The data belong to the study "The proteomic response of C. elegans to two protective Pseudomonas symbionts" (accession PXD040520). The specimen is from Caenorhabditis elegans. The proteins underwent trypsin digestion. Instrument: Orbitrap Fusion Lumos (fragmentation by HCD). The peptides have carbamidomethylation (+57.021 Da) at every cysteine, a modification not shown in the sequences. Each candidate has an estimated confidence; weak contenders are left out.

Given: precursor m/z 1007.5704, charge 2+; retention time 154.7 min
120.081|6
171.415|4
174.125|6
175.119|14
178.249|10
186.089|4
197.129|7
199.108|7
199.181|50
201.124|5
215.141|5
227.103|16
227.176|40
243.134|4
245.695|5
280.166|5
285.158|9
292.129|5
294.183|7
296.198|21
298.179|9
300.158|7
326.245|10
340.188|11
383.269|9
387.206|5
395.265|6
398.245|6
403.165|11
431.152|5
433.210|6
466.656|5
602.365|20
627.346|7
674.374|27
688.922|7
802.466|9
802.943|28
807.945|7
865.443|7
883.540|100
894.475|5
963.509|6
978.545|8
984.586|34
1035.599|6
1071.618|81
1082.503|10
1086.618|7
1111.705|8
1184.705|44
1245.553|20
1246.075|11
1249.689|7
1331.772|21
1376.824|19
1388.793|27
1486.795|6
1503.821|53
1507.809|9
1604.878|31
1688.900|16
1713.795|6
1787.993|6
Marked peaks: 175.119 y1 | 602.365 y5 | 883.540 y8 | 984.586 y9 | 1071.618 y10 | 1184.705 y11 | 1331.772 y12 | 1388.793 y13 | 1503.821 y14 | 1688.900 y16 | 227.176 b2 | 326.245 b3 | 383.269 b4 | 1486.795 y14-NH3 | 199.181 a2 | 186.089 internal-GQ | 199.108 internal-TP | 201.124 internal-LS | 285.158 internal-VGQ | 433.210 internal-N(+0.98)GFL | 120.081 F immonium
Proposed peptides:
1. LIVGQN(+0.98)GFLSTPALSNLIR - 0.99
Theoretical neutral mass: 2013.1259 Da
Precursor error: +0.2 ppm
Cleavages seen: 12 of 18
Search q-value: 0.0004
Protein match: phosphoglucomutase (alpha-D-glucose-1,6-bisphosphate-dependent) (pgm-1, Q21742)
Residues whose order the peaks leave open: P12-L14, S15-I18